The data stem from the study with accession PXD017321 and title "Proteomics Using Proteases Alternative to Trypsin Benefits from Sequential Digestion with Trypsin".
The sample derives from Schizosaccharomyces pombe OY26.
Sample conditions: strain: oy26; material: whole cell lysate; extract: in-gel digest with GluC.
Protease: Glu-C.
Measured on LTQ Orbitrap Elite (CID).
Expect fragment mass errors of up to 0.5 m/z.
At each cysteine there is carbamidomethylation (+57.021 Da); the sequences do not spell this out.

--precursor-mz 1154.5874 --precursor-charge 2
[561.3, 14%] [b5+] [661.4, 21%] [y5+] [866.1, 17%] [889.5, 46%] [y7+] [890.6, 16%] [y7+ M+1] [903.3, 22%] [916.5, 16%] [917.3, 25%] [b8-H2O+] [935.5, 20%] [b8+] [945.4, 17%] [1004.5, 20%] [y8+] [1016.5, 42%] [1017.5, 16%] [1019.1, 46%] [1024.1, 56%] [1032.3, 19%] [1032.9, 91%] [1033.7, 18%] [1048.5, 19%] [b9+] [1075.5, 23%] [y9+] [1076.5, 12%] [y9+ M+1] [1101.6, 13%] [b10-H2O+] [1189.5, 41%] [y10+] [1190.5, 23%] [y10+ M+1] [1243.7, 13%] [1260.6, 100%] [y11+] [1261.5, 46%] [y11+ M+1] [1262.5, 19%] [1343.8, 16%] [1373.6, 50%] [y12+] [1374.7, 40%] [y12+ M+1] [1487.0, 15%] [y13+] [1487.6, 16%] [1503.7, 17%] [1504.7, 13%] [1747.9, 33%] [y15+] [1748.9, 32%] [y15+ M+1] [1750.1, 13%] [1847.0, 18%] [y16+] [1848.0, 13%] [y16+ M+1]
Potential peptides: {"TMTKVCTLIANADIDRFIPE": "almost certain, 99%"}
Elemental formula: C100H166N26O32S2; Calculated monoisotopic mass: 2307.1603 Da; Matched intensity: 58%; Backbone bonds with an ion: 10 of 19; Organism: Schizosaccharomyces pombe; Neutral mass: 2307.160 Da